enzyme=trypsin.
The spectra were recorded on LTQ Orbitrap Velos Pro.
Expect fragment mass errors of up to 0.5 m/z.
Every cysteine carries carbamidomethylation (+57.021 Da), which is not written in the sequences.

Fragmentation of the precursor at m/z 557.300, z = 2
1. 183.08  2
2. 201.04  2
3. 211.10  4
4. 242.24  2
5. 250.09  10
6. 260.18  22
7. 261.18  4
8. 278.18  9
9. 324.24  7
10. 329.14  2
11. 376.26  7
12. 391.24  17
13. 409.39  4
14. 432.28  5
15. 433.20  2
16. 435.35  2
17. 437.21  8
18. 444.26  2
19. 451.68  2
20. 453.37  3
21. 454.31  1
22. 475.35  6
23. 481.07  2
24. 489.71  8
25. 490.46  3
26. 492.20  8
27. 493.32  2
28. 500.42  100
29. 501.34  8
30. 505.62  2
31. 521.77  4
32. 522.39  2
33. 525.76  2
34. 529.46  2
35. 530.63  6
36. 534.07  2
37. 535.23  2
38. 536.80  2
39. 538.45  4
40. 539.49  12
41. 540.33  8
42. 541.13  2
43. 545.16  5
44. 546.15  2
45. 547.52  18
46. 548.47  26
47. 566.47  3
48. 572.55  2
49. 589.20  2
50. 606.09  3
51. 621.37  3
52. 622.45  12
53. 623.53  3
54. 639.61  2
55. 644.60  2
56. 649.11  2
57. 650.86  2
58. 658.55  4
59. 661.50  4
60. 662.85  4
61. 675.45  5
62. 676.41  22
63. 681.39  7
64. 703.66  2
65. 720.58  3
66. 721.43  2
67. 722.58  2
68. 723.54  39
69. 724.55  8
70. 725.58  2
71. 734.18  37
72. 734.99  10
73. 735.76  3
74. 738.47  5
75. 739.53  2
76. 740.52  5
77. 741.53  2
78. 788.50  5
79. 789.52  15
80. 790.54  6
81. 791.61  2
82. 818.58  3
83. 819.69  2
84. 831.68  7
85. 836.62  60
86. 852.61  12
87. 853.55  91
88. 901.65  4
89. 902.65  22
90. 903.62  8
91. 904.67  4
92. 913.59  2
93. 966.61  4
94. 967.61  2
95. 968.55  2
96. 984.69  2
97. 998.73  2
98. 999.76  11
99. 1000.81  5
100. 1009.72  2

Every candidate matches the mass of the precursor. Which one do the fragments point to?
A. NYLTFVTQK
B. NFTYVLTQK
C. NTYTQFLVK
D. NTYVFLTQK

A. Per candidate, the matched b and y ions number 13 for A, 8 for B, 4 for C and 7 for D.

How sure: near certain
Fragment ions:
376.26	y3
622.45	y5
723.54	y6
836.62	y7
999.76	y8
500.42	y8²⁺
278.18	b2
391.24	b3
738.47	b6
818.58	y7-H2O
260.18	b2-H2O
621.37	b5-H2O
250.09	a2
548.47	precursor-H2O²⁺
623.53	y5+i
724.55	y6+i
739.53	b6+i
1000.81	y8+i